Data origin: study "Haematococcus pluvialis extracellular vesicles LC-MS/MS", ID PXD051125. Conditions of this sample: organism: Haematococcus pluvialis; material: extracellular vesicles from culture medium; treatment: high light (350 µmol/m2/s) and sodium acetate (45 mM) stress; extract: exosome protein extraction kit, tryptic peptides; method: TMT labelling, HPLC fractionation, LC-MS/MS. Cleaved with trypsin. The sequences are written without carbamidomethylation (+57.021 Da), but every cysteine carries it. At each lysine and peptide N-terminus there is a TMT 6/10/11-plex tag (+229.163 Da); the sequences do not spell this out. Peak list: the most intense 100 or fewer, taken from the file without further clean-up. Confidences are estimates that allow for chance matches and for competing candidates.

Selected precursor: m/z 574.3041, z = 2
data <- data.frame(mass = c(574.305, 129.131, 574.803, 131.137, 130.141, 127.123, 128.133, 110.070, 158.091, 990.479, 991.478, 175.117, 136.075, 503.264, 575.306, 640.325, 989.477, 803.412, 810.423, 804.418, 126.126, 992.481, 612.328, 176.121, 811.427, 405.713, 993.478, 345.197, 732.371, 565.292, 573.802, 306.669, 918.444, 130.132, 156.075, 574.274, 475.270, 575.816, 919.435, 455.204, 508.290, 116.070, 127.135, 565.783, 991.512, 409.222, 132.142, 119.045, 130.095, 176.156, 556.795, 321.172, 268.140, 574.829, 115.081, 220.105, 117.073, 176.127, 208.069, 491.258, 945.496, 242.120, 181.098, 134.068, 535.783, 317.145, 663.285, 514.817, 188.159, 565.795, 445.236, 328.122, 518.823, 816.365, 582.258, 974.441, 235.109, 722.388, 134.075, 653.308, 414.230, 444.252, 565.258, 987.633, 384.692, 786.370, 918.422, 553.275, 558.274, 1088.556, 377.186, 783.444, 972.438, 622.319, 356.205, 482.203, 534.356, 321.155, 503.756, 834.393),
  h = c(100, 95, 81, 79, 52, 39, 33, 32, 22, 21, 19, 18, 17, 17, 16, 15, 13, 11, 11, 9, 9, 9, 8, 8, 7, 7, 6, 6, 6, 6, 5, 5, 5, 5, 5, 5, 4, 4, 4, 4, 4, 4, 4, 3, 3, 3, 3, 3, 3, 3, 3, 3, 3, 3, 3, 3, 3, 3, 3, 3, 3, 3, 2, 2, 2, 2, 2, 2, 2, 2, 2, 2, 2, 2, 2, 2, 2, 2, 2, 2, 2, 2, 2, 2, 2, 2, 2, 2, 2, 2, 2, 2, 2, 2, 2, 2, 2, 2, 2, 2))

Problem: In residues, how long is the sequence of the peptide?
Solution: It contains 8 residues.

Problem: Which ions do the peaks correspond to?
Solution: {"175.117": "y1 +R", "409.222": "y3 +AY", "508.290": "y4 +V", "732.371": "y6 +SH", "803.412": "y7 +A", "345.197": "b1 +D", "503.264": "b3 +AS", "640.325": "b4 +H", "810.423": "b6 +VA", "405.713": "b6 2+", "158.091": "y1-NH3", "321.155": "y2-NH3", "491.258": "y4-NH3", "786.370": "y7-NH3", "622.319": "b4-H2O", "475.270": "a3", "612.328": "a4", "565.292": "precursor-H2O 2+", "565.783": "precursor-NH3 2+", "574.305": "precursor 2+", "110.070": "imm(H)", "136.075": "imm(Y)", "126.126": "reporter ion", "127.123": "reporter ion", "127.135": "reporter ion", "128.133": "reporter ion", "129.131": "reporter ion", "130.132": "reporter ion", "130.141": "reporter ion", "131.137": "reporter ion", "132.142": "reporter ion isotope", "565.795": "precursor-H2O 2+ isotope", "574.803": "precursor 2+ isotope", "575.306": "precursor 2+ 2nd isotope", "804.418": "y7 isotope", "811.427": "b6 isotope"}

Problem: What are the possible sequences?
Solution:
1. DASHVAYR - very high